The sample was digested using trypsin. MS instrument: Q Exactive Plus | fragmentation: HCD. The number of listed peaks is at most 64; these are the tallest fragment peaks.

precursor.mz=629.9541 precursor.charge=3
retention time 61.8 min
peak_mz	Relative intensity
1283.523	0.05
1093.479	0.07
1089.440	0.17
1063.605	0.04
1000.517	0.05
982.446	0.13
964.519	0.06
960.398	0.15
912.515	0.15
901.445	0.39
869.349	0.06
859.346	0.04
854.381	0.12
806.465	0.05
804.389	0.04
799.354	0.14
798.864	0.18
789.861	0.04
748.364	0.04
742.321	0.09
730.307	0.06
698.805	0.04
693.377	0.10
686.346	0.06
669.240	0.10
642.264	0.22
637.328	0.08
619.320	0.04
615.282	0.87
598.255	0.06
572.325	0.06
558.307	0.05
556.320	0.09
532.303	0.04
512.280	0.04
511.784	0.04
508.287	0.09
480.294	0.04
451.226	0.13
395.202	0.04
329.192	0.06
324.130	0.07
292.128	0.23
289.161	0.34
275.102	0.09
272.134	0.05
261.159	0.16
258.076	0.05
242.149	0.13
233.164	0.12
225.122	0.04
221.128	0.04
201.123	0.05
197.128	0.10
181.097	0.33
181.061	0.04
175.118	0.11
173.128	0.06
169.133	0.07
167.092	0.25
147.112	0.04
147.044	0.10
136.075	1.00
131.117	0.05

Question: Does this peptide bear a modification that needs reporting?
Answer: Affirmative: carbamidomethylation on H6.

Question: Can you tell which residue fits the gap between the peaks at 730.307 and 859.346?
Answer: Between the peaks lies a gap of 129.039, matching glutamate (E), for which the residue mass is 129.043.

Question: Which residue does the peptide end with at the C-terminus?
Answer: Residue: arginine (R).

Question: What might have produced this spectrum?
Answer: YQLSIH(+57.02)ETEDPNDNR
Match confidence: very likely
Competing matches: none found

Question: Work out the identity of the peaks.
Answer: 136.075 is immonium Y | 173.128 is int. LS-28 | 175.118 is y1 | 201.123 is int. LS | 242.149 is int. QL | 272.134 is y2-17 | 275.102 is b2-17 | 289.161 is y2 | 292.128 is b2 | 324.130 is int. H(+57.02)E | 395.202 is int. SIH(+57.02) | 508.287 is int. LSIH(+57.02) | 598.255 is y5-17 | 615.282 is y5 | 642.264 is y10^2+ | 698.805 is y11^2+ | 730.307 is y6 | 742.321 is y12^2+ | 789.861 is y13-18^2+ | 798.864 is y13^2+ | 854.381 is y14-17^2+ | 859.346 is y7 | 960.398 is y8 | 1089.440 is y9 | 1283.523 is y10

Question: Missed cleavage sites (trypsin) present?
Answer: Count: 0.